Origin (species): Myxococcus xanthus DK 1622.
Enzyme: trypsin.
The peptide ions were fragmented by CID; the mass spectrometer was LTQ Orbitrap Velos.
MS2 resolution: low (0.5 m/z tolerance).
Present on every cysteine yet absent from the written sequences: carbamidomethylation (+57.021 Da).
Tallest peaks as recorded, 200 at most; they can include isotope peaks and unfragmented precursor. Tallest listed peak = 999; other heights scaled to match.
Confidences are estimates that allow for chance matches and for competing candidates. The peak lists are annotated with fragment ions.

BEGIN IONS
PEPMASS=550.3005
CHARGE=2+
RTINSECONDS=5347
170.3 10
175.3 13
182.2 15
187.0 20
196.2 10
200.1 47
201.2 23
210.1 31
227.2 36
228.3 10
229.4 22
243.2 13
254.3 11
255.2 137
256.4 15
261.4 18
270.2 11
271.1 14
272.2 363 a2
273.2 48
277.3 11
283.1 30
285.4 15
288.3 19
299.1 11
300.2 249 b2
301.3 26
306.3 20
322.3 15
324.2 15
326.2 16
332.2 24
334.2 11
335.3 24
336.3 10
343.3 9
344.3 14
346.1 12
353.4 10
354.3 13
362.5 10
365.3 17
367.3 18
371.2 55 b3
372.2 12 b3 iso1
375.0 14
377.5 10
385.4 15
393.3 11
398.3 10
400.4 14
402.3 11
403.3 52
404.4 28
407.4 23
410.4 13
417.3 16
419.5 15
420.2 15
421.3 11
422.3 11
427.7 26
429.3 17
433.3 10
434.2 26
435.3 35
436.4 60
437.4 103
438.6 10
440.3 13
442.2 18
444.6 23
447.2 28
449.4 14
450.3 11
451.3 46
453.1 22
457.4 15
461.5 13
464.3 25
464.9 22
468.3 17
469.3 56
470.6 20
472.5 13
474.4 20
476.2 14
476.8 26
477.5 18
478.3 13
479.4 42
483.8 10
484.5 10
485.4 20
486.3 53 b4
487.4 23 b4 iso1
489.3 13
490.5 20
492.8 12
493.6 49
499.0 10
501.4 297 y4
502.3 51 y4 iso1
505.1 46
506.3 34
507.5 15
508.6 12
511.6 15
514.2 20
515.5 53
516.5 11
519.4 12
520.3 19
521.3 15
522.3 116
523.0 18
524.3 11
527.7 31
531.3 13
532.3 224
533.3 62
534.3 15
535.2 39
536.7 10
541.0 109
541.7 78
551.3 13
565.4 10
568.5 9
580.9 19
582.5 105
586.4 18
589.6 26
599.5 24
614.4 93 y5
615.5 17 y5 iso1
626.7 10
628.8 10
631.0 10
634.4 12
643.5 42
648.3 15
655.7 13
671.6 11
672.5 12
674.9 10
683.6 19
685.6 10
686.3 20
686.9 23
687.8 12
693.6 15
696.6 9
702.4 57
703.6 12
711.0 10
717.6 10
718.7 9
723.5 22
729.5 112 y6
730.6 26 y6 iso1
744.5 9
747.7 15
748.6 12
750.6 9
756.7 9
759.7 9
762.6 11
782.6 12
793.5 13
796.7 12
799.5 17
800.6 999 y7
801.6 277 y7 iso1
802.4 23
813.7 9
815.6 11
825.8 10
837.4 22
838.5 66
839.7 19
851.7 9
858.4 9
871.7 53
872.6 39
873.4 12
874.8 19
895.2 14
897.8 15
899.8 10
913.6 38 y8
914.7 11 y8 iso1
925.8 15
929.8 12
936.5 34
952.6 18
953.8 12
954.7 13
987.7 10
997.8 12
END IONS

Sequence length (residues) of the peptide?
Residues: 9.

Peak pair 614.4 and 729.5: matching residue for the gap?
The residue mass of aspartate (D) is 115.0, which matches the gap of 115.1.

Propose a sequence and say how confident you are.
WIADLPWAK
Probability: 99%
Lower-ranked matches: nothing close

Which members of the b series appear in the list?
b2, b3 and b4.

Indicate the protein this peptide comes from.
Lon protease 2 (lon2, P36774), residues 320 to 328 (other genes whose proteins hold it: 1).

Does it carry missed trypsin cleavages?
No missed cleavages.